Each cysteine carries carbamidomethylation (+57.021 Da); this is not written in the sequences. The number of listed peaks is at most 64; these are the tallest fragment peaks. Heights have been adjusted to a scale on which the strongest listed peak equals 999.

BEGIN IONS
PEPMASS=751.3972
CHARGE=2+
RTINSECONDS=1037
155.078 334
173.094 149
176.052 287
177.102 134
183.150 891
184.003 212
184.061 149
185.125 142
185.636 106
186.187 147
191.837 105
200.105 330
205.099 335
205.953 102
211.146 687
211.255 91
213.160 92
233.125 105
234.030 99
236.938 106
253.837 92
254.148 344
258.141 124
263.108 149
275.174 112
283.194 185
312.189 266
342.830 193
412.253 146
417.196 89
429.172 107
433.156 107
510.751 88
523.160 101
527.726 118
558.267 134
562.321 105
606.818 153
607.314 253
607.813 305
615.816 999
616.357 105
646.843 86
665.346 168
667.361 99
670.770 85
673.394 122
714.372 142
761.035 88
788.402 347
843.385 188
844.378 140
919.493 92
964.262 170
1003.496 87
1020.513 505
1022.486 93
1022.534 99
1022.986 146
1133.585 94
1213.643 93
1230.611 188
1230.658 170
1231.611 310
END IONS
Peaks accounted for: 275.174 is y2, 616.357 is y5, 673.394 is y6, 788.402 is y7, 1020.513 is y9, 510.751 is y9++, 1133.585 is y10, 1230.658 is y11, 615.816 is y11++, 665.346 is y12++, 173.094 is b2, 714.372 is b7, 258.141 is y2-NH3, 1003.496 is y9-NH3, 606.818 is y11-H2O++, 607.314 is y11-NH3++, 254.148 is b3-H2O, 312.189 is PLT internal, 607.813 is y11-NH3++ isotope
Putative peptide: ATVPLTMDGLDLQK (prob. 99%)
Modified residues: none | Chemical formula: C65H112N16O22S | Calculated monoisotopic mass: 1500.7858 Da | Precursor error: -3.9 ppm | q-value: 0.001 | Residues whose order the peaks leave open: A1-T2, T6-M7, L10-L12, Q13-K14

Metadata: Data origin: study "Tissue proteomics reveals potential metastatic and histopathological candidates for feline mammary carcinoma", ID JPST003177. The digestion used trypsin.